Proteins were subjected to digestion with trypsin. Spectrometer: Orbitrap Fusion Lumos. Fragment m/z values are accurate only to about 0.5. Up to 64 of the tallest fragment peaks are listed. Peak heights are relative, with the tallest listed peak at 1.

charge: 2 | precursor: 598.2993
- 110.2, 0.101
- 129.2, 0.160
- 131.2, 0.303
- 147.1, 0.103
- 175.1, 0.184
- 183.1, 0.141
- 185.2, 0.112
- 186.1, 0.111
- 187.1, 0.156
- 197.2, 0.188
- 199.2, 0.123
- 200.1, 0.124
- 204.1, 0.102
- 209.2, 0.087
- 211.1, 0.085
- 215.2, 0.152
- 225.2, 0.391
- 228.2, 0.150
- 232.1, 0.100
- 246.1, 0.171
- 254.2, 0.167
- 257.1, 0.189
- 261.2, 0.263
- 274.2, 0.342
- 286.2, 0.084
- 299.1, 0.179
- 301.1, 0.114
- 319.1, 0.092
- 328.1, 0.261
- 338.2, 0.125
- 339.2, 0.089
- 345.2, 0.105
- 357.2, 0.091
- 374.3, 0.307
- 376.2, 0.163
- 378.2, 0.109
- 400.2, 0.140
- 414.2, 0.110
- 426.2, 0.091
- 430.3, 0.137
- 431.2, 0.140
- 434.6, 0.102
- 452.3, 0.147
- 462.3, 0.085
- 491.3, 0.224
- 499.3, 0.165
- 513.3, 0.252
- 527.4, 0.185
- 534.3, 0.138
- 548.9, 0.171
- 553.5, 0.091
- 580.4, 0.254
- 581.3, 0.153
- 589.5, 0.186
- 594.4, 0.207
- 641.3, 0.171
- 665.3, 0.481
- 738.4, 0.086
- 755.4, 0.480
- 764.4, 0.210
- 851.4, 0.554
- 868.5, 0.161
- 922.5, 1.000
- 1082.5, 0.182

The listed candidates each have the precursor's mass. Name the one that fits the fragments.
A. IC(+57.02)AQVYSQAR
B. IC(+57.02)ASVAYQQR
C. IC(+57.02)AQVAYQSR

Option B: IC(+57.02)ASVAYQQR. Totals of matched b and y ions: 9 for A, 11 for B and 8 for C.

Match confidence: 99%
Peak identities: 922.5 = y8, 851.4 = y7, 665.3 = y5, 274.2 = b2, 513.3 = b5-H2O, 764.4 = y6, 594.4 = y4, 589.5 = p-H2O^2+, 175.1 = y1, 1082.5 = y9, 246.1 = a2, 431.2 = y3, 414.2 = b4-H2O or y3-NH3, 345.2 = b3, 426.2 = y7^2+